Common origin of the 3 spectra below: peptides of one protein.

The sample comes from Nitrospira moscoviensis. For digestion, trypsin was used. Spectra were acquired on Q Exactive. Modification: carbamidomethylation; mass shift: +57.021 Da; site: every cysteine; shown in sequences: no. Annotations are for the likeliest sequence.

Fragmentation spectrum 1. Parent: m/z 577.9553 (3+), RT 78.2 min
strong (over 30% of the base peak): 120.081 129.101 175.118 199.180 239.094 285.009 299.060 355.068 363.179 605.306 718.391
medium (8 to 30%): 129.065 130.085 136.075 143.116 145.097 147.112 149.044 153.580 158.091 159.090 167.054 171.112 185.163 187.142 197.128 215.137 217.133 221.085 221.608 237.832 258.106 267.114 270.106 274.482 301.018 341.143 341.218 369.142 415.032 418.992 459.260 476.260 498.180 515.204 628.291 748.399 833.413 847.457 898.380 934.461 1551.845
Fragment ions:
y1	175.118
y6	718.391
y3	363.179
y5	605.306
y8	934.461
y4	476.260
y1-NH3	158.091
y7	833.413
b6	628.291
b2	258.106
b5-NH3	498.180
b4-NH3	369.142
b5	515.204
Hits:
1. QEGAEIVATDLEIGMR (high, 99%)

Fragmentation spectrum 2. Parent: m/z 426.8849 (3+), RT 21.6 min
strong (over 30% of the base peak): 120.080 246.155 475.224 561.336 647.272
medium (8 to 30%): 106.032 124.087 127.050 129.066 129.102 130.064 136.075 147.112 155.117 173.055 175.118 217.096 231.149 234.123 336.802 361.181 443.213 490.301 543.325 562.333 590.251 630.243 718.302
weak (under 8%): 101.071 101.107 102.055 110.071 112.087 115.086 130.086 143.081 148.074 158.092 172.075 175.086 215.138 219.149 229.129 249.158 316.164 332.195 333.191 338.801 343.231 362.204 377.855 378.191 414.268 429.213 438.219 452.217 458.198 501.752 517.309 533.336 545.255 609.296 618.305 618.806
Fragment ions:
imm. F	120.080
y2	246.155
y6	647.272
b5	561.336
y4	475.224
y1	175.118
b4	490.301
y5	590.251
y3	361.181
y6-NH3	630.243
y7	718.302
b5-H2O	543.325
int(AG)	129.066
int(GD)	173.055
y4-NH3	458.198
int(AA-CO)	115.086
int(AG-CO)	101.071
b3	343.231
int(LFA)	332.195
int(TLF)	362.204
int(AA)	143.081
y1-NH3	158.092
int(TL)	215.138
a1	101.107
imm. R-NH3	112.087
y2-NH3	229.129
Hits:
1. KTLFAAGDNDAR (high, 99%)

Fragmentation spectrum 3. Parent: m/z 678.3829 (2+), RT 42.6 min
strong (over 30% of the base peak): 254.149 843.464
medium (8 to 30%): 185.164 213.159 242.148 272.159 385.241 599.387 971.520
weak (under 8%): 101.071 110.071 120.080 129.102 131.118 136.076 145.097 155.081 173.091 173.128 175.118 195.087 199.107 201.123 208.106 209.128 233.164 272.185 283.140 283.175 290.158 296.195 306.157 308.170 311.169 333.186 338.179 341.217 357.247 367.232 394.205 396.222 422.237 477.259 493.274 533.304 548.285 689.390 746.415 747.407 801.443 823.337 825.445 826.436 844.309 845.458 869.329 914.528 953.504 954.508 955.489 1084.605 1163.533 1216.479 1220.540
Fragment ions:
y9	843.464
b3-H2O	254.149
b3	272.159
y10	971.520
int(VL)	213.159
int(LQ)	242.148
b4	385.241
int(VL-CO)	185.164
y1	175.118
y5	533.304
y8	746.415
b2	173.091
y10-H2O++	477.259
y11	1084.605
imm. Q	101.071
b2-H2O	155.081
a4	357.247
y9-NH3	826.436
y9++	422.237
y9-H2O	825.445
int(TV-CO)	173.128
int(VLQ)	341.217
int(TV)	201.123
int(LQPG)	396.222
y10-H2O	953.504
int(QPG)	283.140
y3	333.186
b4-H2O	367.232
int(PGGV)	311.169
a2	145.097
y7	689.390
Hits:
1. ATVLQPGGVTVSAR (high, 99%)

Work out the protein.
Beta sliding clamp (dnaN, A0A0K2G663).

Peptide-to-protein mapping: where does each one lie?
QEGAEIVATDLEIGMR (39-54), ATVLQPGGVTVSAR (59-72), KTLFAAGDNDAR (140-151).

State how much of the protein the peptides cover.
42/375 residues (11%).